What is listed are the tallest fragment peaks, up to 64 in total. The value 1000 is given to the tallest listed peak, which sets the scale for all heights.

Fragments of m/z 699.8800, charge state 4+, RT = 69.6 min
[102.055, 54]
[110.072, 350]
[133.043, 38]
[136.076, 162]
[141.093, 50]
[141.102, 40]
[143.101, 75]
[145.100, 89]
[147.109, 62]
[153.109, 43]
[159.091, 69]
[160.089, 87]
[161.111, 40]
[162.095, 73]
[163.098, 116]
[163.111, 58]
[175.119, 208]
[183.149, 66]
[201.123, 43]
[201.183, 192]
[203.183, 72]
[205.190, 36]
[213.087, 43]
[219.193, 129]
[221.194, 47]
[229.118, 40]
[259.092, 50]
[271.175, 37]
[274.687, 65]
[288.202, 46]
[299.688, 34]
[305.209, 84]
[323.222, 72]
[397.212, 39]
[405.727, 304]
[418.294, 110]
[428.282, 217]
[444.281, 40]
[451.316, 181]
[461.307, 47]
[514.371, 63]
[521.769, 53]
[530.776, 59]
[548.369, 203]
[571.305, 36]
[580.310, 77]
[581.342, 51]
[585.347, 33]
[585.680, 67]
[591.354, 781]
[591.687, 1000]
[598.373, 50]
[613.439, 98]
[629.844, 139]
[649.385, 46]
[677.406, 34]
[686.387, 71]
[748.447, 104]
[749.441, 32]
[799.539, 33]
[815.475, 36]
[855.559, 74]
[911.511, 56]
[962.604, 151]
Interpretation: [iTRAQ8plex]-LSGSVYC[Carbamidomethyl]EEVDIDAVPPLPK[iTRAQ8plex] (85%)
Modifications: an iTRAQ 8-plex tag on the N-terminus, carbamidomethylation on C7 and an iTRAQ 8-plex tag on K20
Formula: C111[13C]14H202N28[15N]2O39S
Theoretical neutral mass: 2795.4877 Da
Mass error: +1.2 ppm
Explained intensity: 20%
Cleavages seen: 7 of 19
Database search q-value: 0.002
Protein match: Mimecan (OGN, P20774)
Protein positions: 100-119
Organism: Homo sapiens
Peak assignments:
mz,ion
451.316,y(1)
548.369,y(2)
274.687,y(2) 2+
855.559,y(5)
428.282,y(5) 2+
418.294,b(1)
649.385,b(4)
748.447,b(5)
911.511,b(6)
102.055,immonium E
133.043,immonium C(cam)
136.076,immonium Y
305.209,intact tag

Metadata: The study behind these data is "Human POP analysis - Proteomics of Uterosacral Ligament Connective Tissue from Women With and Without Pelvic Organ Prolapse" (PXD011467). The sample was taken from Homo sapiens. Sample details: material: uterosacral ligament connective tissue. The peptides result from digestion with trypsin. Recorded on Q Exactive.